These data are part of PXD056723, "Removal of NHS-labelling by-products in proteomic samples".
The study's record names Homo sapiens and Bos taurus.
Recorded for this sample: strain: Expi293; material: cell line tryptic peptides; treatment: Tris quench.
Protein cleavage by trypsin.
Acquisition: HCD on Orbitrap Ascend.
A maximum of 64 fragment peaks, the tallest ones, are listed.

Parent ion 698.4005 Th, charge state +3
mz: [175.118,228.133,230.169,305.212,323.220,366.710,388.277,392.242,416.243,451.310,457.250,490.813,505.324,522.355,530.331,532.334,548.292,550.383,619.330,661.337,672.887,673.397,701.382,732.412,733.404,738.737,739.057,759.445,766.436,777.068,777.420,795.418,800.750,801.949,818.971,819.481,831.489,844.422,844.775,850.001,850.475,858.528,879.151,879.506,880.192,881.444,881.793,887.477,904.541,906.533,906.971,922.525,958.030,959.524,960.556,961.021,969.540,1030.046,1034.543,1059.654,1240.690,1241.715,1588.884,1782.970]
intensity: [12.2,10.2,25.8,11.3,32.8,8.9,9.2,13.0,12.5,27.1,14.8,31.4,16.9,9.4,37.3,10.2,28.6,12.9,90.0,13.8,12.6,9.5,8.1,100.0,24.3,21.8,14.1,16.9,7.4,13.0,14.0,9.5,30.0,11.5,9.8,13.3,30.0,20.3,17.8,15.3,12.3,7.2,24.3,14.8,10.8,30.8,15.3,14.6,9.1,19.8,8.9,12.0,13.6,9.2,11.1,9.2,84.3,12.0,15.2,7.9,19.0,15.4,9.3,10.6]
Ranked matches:
1) (+304.21)-SIPSMVDGLK(+304.21)PGQR (probable, 90%)
Modified residues: a TMTpro tag on the N-terminus and a TMTpro tag on K10
Theoretical neutral mass: 2092.1960 Da
Bond coverage: 5 of 13
Neutral mass: 2092.180 Da
Order taken from the database: P3-D7, G8-K10, P11-Q13
Identified fragments: 175.118: y1 +R, 457.250: y4 +PGQ, 1059.654: y7 +GLK(+304.21), 530.331: y7^2+, 1588.884: y12, 392.242: b1 +(+304.21)-S, 505.324: b2 +I, 1034.543: b7, 818.971: b10^2+ +GLK(+304.21), 305.212: cleaved tag, 819.481: b10^2+ isotope